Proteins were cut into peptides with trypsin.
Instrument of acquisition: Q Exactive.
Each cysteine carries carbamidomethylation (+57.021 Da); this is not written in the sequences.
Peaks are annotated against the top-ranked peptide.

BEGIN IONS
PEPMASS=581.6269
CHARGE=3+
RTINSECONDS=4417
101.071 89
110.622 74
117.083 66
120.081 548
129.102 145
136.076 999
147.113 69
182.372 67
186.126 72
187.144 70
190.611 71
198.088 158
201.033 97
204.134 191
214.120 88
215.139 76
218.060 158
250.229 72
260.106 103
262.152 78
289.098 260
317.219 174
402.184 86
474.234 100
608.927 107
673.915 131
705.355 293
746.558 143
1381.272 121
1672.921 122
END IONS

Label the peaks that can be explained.
y(1) 147.113
y(2) 204.134
y(3) 317.219
y(6) 705.355
b(2) 218.060
b(3) 289.098
b(4) 402.184
y(1)-H2O 129.102
y(2)-H2O 186.126
internal VN 214.120
internal MQ 260.106
imm Q 101.071
imm F 120.081
imm Y 136.076

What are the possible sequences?
1) GCALFVNYIMQELGK | 99%

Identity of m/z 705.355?
The peak at m/z 705.355 belongs to y(6), i.e. the last 6 residues (MQELGK), charge 1+.

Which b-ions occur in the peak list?
b2, b3 and b4.